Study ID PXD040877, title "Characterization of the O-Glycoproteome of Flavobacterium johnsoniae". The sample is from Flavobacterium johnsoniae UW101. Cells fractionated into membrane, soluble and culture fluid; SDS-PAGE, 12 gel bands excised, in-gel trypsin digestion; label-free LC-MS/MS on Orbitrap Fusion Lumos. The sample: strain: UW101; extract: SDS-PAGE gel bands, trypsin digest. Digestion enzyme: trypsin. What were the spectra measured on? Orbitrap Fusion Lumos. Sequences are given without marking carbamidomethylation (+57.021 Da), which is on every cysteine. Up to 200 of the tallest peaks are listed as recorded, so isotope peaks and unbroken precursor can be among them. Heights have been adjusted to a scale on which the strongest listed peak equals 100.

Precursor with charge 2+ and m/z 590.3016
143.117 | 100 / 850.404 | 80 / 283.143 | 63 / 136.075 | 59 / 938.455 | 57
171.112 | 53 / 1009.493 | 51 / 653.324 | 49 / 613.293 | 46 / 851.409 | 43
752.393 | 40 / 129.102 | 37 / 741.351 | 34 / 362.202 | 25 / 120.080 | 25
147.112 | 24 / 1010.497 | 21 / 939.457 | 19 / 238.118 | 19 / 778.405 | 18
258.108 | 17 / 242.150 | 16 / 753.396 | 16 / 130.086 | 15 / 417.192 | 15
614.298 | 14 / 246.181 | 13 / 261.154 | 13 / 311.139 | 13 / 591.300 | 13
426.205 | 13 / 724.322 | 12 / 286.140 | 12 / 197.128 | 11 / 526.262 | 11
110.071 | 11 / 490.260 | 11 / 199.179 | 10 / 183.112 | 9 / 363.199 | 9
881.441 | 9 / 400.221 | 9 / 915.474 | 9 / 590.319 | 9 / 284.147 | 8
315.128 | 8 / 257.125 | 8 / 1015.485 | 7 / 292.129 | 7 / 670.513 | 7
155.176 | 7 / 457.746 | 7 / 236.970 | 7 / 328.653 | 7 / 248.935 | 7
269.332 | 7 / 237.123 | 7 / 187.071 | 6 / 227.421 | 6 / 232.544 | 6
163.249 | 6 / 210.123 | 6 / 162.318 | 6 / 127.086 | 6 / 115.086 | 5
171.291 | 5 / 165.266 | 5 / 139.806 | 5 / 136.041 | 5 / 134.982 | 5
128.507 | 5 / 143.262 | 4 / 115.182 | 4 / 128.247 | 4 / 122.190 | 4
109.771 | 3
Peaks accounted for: 147.112 is y1 +K, 261.154 is y2 +N, 362.202 is y3 +T, 490.260 is y4 +Q, 653.324 is y5 +Y, 752.393 is y6 +V, 881.441 is y7 +E, 938.455 is y8 +G, 1009.493 is y9 +A, 171.112 is b2 +GL, 242.150 is b3 +A, 129.102 is y1-H2O, 130.086 is y1-NH3, 1015.485 is b10-H2O, 143.117 is a2, 187.071 is int GE, 258.108 is int AGE, 286.140 is int GEV, 292.129 is int YQ, 136.075 is Imm-Y, 753.396 is y6 M+1, 939.457 is y8 M+1, 1010.497 is y9 M+1
Top hit: GLAGEVYQTNK, 99%
PTMs: none; Monoisotopic mass: 1178.5932 Da; Matched intensity: 49%; Cleavages seen: 9 of 10; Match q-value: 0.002; Organism: Flavobacterium johnsoniae; Termini: one end was not made by the enzyme; Residues the ladder does not order: G1-L2